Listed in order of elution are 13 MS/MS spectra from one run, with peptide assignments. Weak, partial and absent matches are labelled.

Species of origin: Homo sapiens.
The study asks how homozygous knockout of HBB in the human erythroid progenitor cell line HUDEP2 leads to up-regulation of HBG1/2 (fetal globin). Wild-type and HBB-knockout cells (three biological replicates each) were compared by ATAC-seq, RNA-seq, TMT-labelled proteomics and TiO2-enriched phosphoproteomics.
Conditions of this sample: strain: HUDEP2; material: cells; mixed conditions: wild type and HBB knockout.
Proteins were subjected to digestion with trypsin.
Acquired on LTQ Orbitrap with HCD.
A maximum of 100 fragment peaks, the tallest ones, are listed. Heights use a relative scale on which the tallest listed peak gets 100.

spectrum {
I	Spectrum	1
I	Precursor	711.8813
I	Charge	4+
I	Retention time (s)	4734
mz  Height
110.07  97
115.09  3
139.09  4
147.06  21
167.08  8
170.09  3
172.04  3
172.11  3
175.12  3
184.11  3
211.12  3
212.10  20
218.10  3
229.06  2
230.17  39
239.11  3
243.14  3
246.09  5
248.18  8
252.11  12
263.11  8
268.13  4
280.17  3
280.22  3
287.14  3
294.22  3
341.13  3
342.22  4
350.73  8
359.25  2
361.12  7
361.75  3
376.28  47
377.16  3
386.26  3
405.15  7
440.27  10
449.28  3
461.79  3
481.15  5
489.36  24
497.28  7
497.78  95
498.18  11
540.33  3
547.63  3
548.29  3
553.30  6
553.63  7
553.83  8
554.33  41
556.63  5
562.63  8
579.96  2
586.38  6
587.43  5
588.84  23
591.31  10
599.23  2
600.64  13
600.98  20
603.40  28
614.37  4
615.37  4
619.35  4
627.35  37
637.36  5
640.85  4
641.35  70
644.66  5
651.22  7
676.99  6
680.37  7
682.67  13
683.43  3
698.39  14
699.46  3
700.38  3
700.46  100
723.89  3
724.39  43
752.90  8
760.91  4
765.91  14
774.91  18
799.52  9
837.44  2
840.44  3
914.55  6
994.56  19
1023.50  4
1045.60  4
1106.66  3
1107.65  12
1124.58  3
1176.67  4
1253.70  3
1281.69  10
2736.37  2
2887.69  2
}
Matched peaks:
376.28 y1 +K[+229.1629]
489.36 y2 +I
603.40 y3 +N
700.46 y4 +P
350.73 y4^2
799.52 y5 +V
914.55 y6 +D
1045.60 y7 +M
579.96 y13^3
587.43 b1 +[+229.1629]-K[+229.1629]
294.22 b1^2
440.27 b3^2 +YE
994.56 b4 +D
497.78 b4^2
1107.65 b5 +I
554.33 b5^2
1281.69 b6 +C[+71.0371]
641.35 b6^2
724.39 b8^2 +PS[-18.0106]
774.91 b9^2 +T
562.63 b10^3 +H
600.64 b11^3 +N
1023.50 b13^2 +MD
682.67 b13^3
359.25 y1-NH3
586.38 y3-NH3
683.43 y4-NH3
342.22 y4-NH3^2
765.91 b9-H2O^2
1253.70 a6
139.09 int(PS[-18.0106]-CO)
167.08 int(PS[-18.0106])
184.11 int(PN-CO)
211.12 int(TH-CO)
212.10 int(PN)
218.10 int(NM-CO)
239.11 int(TH)
246.09 int(NM)
252.11 int(HN)
268.13 int(PS[-18.0106]T)
341.13 int(C[+71.0371]PS[-18.0106])
361.12 int(NMD)
498.18 int(HNMD)
110.07 H immonium
230.17 intact tag
600.98 b11^3+i
Candidate: [+229.1629]-K[+229.1629]YEDIC[+71.0371]PS[-18.0106]THNMDVPNIK[+229.1629] [very low, 35%]; else none of these [medium, 65%]

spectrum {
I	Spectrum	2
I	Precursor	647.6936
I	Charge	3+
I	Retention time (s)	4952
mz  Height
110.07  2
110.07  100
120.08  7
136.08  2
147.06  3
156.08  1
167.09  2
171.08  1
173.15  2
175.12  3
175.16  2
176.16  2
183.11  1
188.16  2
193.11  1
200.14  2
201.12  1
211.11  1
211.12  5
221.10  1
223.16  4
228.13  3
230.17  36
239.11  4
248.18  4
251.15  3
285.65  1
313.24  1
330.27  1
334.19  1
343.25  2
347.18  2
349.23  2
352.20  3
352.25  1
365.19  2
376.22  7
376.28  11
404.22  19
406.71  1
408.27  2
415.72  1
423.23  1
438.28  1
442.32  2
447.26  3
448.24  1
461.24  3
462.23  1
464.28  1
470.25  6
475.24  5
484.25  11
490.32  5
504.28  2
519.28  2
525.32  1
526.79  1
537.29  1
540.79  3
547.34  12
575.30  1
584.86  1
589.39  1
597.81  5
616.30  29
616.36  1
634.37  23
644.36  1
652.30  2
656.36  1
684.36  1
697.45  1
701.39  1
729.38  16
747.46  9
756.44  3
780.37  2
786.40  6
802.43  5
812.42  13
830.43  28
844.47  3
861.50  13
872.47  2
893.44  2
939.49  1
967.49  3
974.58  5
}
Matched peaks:
376.28 y1 +K[+229.1629]
490.32 y2 +N
547.34 y3 +G
634.37 y4 +S
747.46 y5 +L
861.50 y6 +N
974.58 y7 +L
404.22 b1 +[+229.1629]-C[+71.0371]
616.30 b3 +PN[+0.9840]
729.38 b4 +L
830.43 b5 +T
967.49 b6 +H
484.25 b6^2
540.79 b7^2 +L
597.81 b8^2 +N
616.36 y4-H2O
844.47 y6-NH3
812.42 b5-H2O
475.24 b6-H2O^2
376.22 a1
701.39 a4
802.43 a5
939.49 a6
183.11 int(LS-H2O)
200.14 int(LN-CO)
201.12 int(LS)
211.12 int(TH-CO)
221.10 int(TH-H2O)
223.16 int(HL-CO)
228.13 int(LN)
239.11 int(TH)
251.15 int(HL)
334.19 int(LTH-H2O)
352.20 int(LTH)
365.19 int(HLN)
110.07 H immonium
230.17 intact tag
Candidate: [+229.1629]-C[+71.0371]PN[+0.9840]LTHLNLSGNK[+229.1629] [fairly high, 85%]; else none of these [very low, 15%]

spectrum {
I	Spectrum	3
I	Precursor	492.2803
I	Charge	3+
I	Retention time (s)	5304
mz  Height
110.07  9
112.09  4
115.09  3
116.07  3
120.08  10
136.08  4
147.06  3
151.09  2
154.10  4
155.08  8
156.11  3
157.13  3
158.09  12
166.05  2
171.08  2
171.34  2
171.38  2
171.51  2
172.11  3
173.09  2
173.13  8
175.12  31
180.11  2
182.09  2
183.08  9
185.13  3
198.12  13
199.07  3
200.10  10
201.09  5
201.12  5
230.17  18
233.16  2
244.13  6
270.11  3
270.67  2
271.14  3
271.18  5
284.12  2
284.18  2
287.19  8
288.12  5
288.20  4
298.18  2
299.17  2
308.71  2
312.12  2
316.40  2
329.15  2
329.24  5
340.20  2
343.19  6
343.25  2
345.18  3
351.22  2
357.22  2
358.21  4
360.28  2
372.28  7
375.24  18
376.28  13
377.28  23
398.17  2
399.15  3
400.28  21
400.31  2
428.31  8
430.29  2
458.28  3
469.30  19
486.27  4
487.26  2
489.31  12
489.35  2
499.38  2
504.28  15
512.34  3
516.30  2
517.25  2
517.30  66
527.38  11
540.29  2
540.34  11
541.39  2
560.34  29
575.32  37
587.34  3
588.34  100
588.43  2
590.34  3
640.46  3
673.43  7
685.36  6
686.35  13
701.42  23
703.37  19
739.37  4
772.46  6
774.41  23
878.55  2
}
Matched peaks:
175.12 y1 +R
288.20 y2 +L
375.24 y3 +S
504.28 y4 +E
575.32 y5 +A
703.37 y6 +Q
774.41 y7 +A
343.25 b1 +[+229.1629]-L
517.30 b2 +C[+71.0371]
588.34 b3 +A
701.42 b4 +I
772.46 b5 +A
158.09 y1-NH3
271.18 y2-NH3
357.22 y3-H2O
358.21 y3-NH3
486.27 y4-H2O
244.13 y4-NH3^2
685.36 y6-H2O
686.35 y6-NH3
343.19 y6-H2O^2
489.31 a2
560.34 a3
673.43 a4
157.13 int(AI-CO)
172.11 int(AQ-CO)
173.09 int(AE-CO)
173.13 int(SL-CO)
183.08 int(AE-H2O)
185.13 int(AI)
200.10 int(AQ)
201.09 int(AE)
201.12 int(SL)
270.11 int(AES-H2O)
271.14 int(AQA)
288.12 int(AES)
329.15 int(QAE)
112.09 R-NH3 immonium
230.17 intact tag
Candidate: [+229.1629]-LC[+71.0371]AIAQAESLR [fairly high, 90%]

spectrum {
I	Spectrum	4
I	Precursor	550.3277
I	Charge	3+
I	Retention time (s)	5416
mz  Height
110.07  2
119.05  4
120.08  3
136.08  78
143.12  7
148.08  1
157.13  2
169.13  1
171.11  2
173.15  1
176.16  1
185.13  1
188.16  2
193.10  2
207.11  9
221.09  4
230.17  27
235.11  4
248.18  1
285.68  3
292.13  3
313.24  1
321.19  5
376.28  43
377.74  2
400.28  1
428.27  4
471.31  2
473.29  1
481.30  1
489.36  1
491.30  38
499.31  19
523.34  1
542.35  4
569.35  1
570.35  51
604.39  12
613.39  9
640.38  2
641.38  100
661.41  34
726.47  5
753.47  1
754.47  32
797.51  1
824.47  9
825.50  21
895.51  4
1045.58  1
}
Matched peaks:
376.28 y1 +K[TMT6plex]
491.30 y2 +D
604.39 y3 +L
661.41 y4 +G
824.47 y5 +Y
895.51 y6 +A
428.27 b2 +[TMT6plex]-PT
499.31 b3 +A
570.35 b4 +A
641.38 b5 +A
754.47 b6 +I
825.50 b7 +A
1045.58 b9 +YG
473.29 y2-H2O
481.30 b3-H2O
400.28 a2
471.31 a3
542.35 a4
613.39 a5
726.47 a6
797.51 a7
143.12 int(GL-CO)
157.13 int(AI-CO)
171.11 int(GL)
185.13 int(AI)
193.10 int(YG-CO)
207.11 int(AY-CO)
221.09 int(YG)
235.11 int(AY)
292.13 int(AYG)
136.08 Y immonium
230.17 intact tag
Candidate: [TMT6plex]-PTAAAIAYGLDK[TMT6plex] [medium, 75%]; else [TMT6plex]-PTAAALAYGLDK[TMT6plex] [very low, 25%]
The I/L forms fit the peaks equally well.

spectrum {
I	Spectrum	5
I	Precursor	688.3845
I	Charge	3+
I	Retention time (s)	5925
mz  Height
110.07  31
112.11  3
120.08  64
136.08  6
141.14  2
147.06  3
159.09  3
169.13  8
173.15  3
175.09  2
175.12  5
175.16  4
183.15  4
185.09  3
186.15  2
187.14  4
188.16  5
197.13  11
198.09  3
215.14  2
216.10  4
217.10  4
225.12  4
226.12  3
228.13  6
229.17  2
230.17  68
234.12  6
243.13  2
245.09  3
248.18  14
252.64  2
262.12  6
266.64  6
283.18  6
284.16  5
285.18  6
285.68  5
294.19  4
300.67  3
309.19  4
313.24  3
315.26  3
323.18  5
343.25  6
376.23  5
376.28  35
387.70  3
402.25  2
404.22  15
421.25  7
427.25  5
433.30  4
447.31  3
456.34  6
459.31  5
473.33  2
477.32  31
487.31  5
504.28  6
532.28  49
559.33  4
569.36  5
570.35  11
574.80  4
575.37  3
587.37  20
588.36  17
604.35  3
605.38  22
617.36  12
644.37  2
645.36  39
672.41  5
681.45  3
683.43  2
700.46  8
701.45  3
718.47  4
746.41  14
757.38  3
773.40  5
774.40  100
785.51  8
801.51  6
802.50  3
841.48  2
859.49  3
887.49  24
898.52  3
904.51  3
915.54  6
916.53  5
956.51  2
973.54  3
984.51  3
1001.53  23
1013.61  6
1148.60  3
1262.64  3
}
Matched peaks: no ion series assigned
Candidate: no confident match

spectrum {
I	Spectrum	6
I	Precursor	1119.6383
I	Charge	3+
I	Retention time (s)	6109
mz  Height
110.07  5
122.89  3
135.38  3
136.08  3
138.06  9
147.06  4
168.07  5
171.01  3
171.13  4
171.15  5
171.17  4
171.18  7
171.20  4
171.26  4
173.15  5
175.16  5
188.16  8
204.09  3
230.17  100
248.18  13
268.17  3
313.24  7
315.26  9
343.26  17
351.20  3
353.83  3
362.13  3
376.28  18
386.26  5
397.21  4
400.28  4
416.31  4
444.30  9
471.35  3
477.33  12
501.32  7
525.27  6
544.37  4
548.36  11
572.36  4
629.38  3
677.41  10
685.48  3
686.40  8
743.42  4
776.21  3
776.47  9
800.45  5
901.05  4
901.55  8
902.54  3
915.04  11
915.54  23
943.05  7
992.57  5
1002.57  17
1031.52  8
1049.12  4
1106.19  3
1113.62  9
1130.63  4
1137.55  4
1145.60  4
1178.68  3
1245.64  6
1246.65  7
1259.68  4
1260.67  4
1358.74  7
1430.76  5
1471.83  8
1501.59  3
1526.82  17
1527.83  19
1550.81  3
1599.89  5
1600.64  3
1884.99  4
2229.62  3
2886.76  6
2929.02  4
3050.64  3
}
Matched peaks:
376.28 y1 +K[+229.1629]
477.33 y2 +T
548.36 y3 +A
677.41 y4 +E
776.47 y5 +V
1002.57 y7 +PE
1130.63 y8 +Q
1259.68 y9 +E
1526.82 y12 +PGL
343.26 b1 +[+229.1629]-L
444.30 b2 +T
501.32 b3 +G
572.36 b4 +A
629.38 b5 +G
686.40 b6 +G
743.42 b7 +G
800.45 b8 +G
1031.52 b10 +C[+71.0371]G
1245.64 b12 +IT
1358.74 b13 +L
1471.83 b14 +L
915.04 b15^2 +K[+229.1629]
315.26 a1
416.31 a2
544.37 a4
268.17 int(PGL)
397.21 int(PGLE)
525.27 int(PGLEQ)
685.48 int(TLLK[+229.1629])
230.17 intact tag
915.54 b15^2+i
1527.83 y12+i
Candidate: [+229.1629]-LTGAGGGGC[+71.0371]GITLLK[+229.1629]PGLEQPEVEATK[+229.1629] as its M+2 isotope [fairly high, 90%]

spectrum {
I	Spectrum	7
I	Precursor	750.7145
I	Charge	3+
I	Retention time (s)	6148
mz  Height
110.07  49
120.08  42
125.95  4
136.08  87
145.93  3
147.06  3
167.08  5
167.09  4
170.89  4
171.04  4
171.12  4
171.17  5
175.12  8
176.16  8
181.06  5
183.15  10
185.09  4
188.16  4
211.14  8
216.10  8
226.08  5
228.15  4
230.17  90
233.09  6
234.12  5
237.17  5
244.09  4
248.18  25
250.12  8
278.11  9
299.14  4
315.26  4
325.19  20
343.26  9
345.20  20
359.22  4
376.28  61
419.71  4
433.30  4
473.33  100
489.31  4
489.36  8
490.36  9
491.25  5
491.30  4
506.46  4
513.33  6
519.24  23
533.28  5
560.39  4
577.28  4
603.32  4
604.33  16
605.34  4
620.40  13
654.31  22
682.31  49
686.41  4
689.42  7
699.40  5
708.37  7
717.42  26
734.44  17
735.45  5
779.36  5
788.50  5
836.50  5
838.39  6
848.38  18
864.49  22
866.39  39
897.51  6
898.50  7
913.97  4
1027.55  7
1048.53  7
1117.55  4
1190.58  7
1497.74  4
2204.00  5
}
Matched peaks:
376.28 y1 +K[+229.1629]
473.33 y2 +P
237.17 y2^2
620.40 y3 +F
734.44 y4 +N
897.51 y5 +Y
345.20 b1 +[+229.1629]-N[+0.9840]
519.24 b2 +C[+71.0371]
682.31 b3 +Y
779.36 b4 +P
866.39 b5 +S
1190.58 b8 +PLN
717.42 y4-NH3
359.22 y4-NH3^2
848.38 b5-H2O
491.25 a2
654.31 a3
167.08 int(PS-H2O)
183.15 int(PL-CO)
185.09 int(PS)
211.14 int(PL)
250.12 int(NY-CO)
278.11 int(NY)
325.19 int(PLN)
120.08 F immonium
136.08 Y immonium
230.17 intact tag
Candidate: [+229.1629]-N[+0.9840]C[+71.0371]YPSPLNYYNFPK[+229.1629] [fairly high, 90%]

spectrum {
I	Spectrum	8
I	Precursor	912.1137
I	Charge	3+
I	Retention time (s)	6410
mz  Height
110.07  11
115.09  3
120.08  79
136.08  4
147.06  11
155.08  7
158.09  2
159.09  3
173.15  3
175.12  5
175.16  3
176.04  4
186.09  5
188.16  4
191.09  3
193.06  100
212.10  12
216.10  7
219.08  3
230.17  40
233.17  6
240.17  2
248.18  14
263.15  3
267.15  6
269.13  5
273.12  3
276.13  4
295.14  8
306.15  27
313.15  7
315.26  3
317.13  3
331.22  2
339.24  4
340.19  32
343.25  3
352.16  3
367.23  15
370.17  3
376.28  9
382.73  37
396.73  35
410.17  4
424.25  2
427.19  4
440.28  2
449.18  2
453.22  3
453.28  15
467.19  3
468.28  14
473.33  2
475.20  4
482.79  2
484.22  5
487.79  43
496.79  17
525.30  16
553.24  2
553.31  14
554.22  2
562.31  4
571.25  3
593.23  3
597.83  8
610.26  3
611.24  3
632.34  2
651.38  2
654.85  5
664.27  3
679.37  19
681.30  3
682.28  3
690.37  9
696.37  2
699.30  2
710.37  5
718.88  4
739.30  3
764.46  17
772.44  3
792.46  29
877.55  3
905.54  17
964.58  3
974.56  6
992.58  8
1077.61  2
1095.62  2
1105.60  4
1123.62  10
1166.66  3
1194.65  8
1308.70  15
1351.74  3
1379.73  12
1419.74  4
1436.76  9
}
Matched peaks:
193.06 y1 +C[+71.0371]
306.15 y2 +I
453.22 y3 +F
367.23 b1 +[+229.1629]-H
468.28 b2 +T
525.30 b3 +G
263.15 b3^2
679.37 b5 +PG
340.19 b5^2
792.46 b6 +I
396.73 b6^2
905.54 b7 +L
453.28 b7^2
992.58 b8 +S
496.79 b8^2
1123.62 b9 +M
562.31 b9^2
1194.65 b10 +A
597.83 b10^2
1308.70 b11 +N
654.85 b11^2
1379.73 b12 +A
690.37 b12^2
1436.76 b13 +G
718.88 b13^2
974.56 b8-H2O
487.79 b8-H2O^2
1105.60 b9-H2O
553.31 b9-H2O^2
710.37 b13-NH3^2
339.24 a1
440.28 a2
651.38 a5
764.46 a6
877.55 a7
964.58 a8
1095.62 a9
1166.66 a10
1351.74 a12
155.08 int(GP)
158.09 int(AN-CO)
186.09 int(AN)
191.09 int(SM-CO)
212.10 int(PN)
216.10 int(NT)
219.08 int(SM)
267.15 int(FF-CO)
269.13 int(GPN)
273.12 int(TNG)
276.13 int(QF)
295.14 int(FF)
313.15 int(PNT)
317.13 int(MAN)
370.17 int(GPNT)
427.19 int(PNTN)
484.22 int(PNTNG)
571.25 int(PNTNGS)
110.07 H immonium
120.08 F immonium
230.17 intact tag
Candidate: [+229.1629]-HTGPGILSMANAGPNTNGSQFFIC[+71.0371] [fairly high, 90%]

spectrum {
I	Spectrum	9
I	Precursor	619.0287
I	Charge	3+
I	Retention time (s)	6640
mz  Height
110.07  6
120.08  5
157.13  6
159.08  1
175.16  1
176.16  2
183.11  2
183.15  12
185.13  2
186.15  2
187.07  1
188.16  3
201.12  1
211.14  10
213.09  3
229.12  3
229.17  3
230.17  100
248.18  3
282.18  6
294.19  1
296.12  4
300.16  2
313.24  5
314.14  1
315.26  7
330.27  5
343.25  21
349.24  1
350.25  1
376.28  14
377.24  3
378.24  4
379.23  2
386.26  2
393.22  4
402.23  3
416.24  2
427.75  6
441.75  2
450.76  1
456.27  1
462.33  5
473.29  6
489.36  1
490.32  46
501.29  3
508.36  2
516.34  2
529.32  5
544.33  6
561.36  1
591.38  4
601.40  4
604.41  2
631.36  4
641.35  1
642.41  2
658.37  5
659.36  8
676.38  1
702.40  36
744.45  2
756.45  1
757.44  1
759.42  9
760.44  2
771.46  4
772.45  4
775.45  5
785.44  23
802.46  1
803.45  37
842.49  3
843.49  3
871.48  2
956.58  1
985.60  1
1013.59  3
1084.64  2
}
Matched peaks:
376.28 y1 +K[TMT6plex]
561.36 y3 +AN
658.37 y4 +D[Dehydrated]
771.46 y5 +L
842.49 y6 +A
343.25 b1 +[TMT6plex]-L
490.32 b2 +F
702.40 b4 +PD
803.45 b5 +T
1013.59 b7 +PL
473.29 y2-NH3
544.33 y3-NH3
641.35 y4-NH3
785.44 b5-H2O
315.26 a1
462.33 a2
775.45 a5
157.13 int(LA-CO)
183.15 int(PL-CO)
185.13 int(LA)
211.14 int(PL)
213.09 int(PD)
282.18 int(PLA)
296.12 int(PDT-H2O)
314.14 int(PDT)
120.08 F immonium
230.17 intact tag
Candidate: [TMT6plex]-LFPDTPLALD[Dehydrated]ANK[TMT6plex] [fairly high, 85%]; else none of these [very low, 15%]
Backbone bonds with an ion: 9 of 12

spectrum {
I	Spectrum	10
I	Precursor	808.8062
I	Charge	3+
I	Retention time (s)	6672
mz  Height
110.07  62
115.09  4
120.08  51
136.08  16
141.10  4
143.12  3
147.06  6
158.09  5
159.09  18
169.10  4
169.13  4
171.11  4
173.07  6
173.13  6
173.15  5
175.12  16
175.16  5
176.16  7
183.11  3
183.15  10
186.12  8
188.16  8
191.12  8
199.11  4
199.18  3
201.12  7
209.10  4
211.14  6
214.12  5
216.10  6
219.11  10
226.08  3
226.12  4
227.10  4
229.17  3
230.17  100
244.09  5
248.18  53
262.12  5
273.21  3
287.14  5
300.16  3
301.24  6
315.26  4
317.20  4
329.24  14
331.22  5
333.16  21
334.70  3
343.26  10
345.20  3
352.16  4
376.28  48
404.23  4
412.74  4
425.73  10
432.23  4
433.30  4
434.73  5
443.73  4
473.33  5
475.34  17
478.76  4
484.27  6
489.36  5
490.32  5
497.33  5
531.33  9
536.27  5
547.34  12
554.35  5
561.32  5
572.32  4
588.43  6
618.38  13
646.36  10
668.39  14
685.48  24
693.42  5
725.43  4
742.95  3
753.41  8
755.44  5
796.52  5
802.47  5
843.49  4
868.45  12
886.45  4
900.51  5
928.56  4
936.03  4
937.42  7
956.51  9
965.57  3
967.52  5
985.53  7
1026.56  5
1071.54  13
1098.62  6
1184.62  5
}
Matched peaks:
376.28 y1 +K[TMT6plex]
475.34 y2 +V
588.43 y3 +I
685.48 y4 +P
928.56 y6 +DQ
936.03 y14^2
329.24 b1 +[TMT6plex]-V
497.33 b3 +PA
554.35 b4 +G
668.39 b5 +N
985.53 b7 +W[Dioxidation]V
1098.62 b8 +L
796.52 y5-NH3
868.45 b6-H2O
967.52 b7-H2O
301.24 a1
226.12 int(PAG)
300.16 int(IEG)
159.09 W immonium
230.17 intact tag
Candidate: [TMT6plex]-VPAGNW[Dioxidation]VLIEGVDQPIVK[TMT6plex] [fairly high, 90%]
Backbone bonds with an ion: 11 of 17

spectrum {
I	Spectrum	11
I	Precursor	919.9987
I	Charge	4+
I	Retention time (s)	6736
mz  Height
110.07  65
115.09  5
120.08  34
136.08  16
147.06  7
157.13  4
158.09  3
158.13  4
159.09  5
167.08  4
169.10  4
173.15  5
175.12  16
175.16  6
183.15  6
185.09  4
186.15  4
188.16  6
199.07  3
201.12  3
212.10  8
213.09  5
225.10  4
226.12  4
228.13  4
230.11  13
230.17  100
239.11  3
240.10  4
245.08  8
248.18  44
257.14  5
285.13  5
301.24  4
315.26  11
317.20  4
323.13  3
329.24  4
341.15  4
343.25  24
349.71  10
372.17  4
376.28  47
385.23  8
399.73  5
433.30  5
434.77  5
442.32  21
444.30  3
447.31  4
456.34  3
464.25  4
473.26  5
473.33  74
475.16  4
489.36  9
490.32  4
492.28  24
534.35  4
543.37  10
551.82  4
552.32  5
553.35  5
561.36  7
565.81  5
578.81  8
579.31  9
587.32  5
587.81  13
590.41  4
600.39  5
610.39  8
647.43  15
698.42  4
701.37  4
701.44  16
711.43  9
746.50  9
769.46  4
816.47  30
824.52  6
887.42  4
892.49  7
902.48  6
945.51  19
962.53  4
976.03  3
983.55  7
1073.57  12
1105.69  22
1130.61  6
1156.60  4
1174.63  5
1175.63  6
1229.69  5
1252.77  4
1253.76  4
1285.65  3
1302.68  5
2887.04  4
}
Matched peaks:
376.28 y1 +K[+229.1629]
473.33 y2 +P
610.39 y3 +H
711.43 y4 +T
824.52 y5 +L
1105.69 y8 +PAL
553.35 y8^2
1252.77 y9 +F
343.25 b1 +[+229.1629]-I
442.32 b2 +V
543.37 b3 +T
600.39 b4 +G
701.44 b5 +T
816.47 b6 +D
945.51 b7 +E
1073.57 b8 +Q
1174.63 b9 +T
1302.68 b10 +Q
1156.60 b9-H2O
1285.65 b10-NH3
315.26 a1
169.10 int(PA)
201.12 int(VT)
212.10 int(QT-H2O)
225.10 int(SH)
228.13 int(QV)
230.11 int(QT)
239.11 int(TH)
245.08 int(DE)
257.14 int(HF-CO)
285.13 int(HF)
372.17 int(SHF)
475.16 int(NC[+71.0371]DA)
110.07 H immonium
120.08 F immonium
230.17 intact tag
1175.63 b9+i
1253.76 y9+i
Candidate: [+229.1629]-IVTGTDEQTQVVLNC[+71.0371]DALSHFPALLTHPK[+229.1629] [fairly high, 90%]

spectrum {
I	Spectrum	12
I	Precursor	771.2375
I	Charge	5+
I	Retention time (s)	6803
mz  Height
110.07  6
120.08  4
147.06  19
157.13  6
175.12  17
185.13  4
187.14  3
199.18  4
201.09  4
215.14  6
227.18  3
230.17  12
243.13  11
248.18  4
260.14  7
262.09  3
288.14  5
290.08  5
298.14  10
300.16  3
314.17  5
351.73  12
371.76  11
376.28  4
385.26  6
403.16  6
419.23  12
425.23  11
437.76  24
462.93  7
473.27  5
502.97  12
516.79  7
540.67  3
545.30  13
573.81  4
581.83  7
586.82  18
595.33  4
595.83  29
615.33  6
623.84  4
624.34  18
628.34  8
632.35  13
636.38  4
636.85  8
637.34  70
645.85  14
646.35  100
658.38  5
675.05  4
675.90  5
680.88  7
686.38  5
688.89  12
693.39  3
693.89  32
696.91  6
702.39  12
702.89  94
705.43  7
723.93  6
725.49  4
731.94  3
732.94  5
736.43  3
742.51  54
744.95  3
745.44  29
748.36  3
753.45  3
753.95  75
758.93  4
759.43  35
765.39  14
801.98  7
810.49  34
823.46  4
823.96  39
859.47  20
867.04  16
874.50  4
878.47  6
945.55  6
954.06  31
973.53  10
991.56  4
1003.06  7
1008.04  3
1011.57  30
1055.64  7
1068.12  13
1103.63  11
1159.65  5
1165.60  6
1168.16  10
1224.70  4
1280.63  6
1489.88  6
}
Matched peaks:
175.12 y1 +R
385.26 y3 +PL
742.51 y4 +K[+229.1629]
371.76 y4^2
1055.64 y7 +PTD
705.43 y10^2 +PTR
753.95 y11^2 +P
502.97 y11^3
810.49 y12^2 +L
540.67 y12^3
867.04 y13^2 +I
954.06 y14^2 +C[+71.0371]
636.38 y14^3
1011.57 y15^2 +D
1068.12 y16^2 +L
1103.63 y17^2 +A
1168.16 y18^2 +E
1224.70 y19^2 +L
351.73 b2^2 +[+229.1629]-K[+229.1629]D
874.50 b4 +GN[+0.9840]
437.76 b4^2
945.55 b5 +A
473.27 b5^2
516.79 b6^2 +S
545.30 b7^2 +G
595.83 b8^2 +T
646.35 b9^2 +T
702.89 b10^2 +L
759.43 b11^2 +L
823.96 b12^2 +E
859.47 b13^2 +A
973.53 b15^2 +LD
725.49 y4-NH3
696.91 y10-NH3^2
1489.88 y11-NH3
744.95 y11-H2O^2
745.44 y11-NH3^2
801.98 y12-NH3^2
1003.06 y15-NH3^2
1159.65 y18-NH3^2
586.82 b8-H2O^2
637.34 b9-H2O^2
693.89 b10-H2O^2
157.13 int(AL-CO)
185.13 int(AL)
187.14 int(TL-CO)
199.18 int(LL-CO)
201.09 int(EA)
215.14 int(TL)
227.18 int(LL)
243.13 int(LE)
260.14 int(C[+71.0371]I-CO)
262.09 int(DC[+71.0371]-CO)
288.14 int(C[+71.0371]I)
290.08 int(DC[+71.0371])
300.16 int(ALD)
314.17 int(LEA)
403.16 int(LDC[+71.0371])
230.17 intact tag
Candidate: [+229.1629]-K[+229.1629]DGN[+0.9840]ASGTTLLEALDC[+71.0371]ILPPTRPTDK[+229.1629]PLR [fairly high, 85%]; else none of these [very low, 15%]

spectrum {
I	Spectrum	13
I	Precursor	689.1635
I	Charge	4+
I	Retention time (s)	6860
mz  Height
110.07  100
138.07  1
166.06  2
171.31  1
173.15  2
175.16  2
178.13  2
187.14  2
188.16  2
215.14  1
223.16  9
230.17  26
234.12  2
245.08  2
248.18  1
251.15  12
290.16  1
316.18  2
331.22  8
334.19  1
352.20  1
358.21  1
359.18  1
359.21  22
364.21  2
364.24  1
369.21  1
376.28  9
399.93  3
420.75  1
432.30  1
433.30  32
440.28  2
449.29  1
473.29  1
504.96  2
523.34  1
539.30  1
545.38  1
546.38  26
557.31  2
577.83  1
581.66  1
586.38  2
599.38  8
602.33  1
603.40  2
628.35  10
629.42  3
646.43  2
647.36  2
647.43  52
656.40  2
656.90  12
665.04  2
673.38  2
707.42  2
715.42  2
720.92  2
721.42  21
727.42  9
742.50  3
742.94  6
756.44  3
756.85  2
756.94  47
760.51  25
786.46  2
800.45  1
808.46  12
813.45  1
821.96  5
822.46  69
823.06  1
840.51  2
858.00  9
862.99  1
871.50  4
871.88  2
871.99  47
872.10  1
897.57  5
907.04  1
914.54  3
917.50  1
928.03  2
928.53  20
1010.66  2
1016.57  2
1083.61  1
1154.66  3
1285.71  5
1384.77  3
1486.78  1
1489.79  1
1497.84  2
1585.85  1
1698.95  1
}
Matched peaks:
376.28 y1 +K[TMT6plex]
433.30 y2 +G
546.38 y3 +L
647.43 y4 +T
760.51 y5 +L
897.57 y6 +H
449.29 y6^2
1010.66 y7 +L
359.21 b1 +[TMT6plex]-E
557.31 b3 +PT
628.35 b4 +A
727.42 b5 +V
840.51 b6 +L
599.38 b7^2 +K[TMT6plex]
656.90 b8^2 +D
721.42 b9^2 +E
756.94 b10^2 +A
822.46 b11^2 +M
871.99 b12^2 +V
928.53 b13^2 +L
665.04 b14^3 +H
629.42 y4-H2O
742.50 y5-H2O
440.28 y6-H2O^2
539.30 b3-H2O
813.45 b11-H2O^2
862.99 b12-H2O^2
331.22 a1
187.14 int(LT-CO)
215.14 int(LT)
223.16 int(LH-CO)
245.08 int(DE)
251.15 int(LH)
334.19 int(HLT-H2O)
352.20 int(HLT)
364.24 int(LHL)
369.21 int(PTAV)
473.29 int(K[TMT6plex]D)
586.38 int(LK[TMT6plex]D)
602.33 int(K[TMT6plex]DE)
673.38 int(K[TMT6plex]DEA)
715.42 int(LK[TMT6plex]DE)
110.07 H immonium
230.17 intact tag
Candidate: [TMT6plex]-EPTAVLK[TMT6plex]DEAMVLHLTLGK[TMT6plex] as its M+1 isotope [high, 99%]
Backbone bonds with an ion: 17 of 18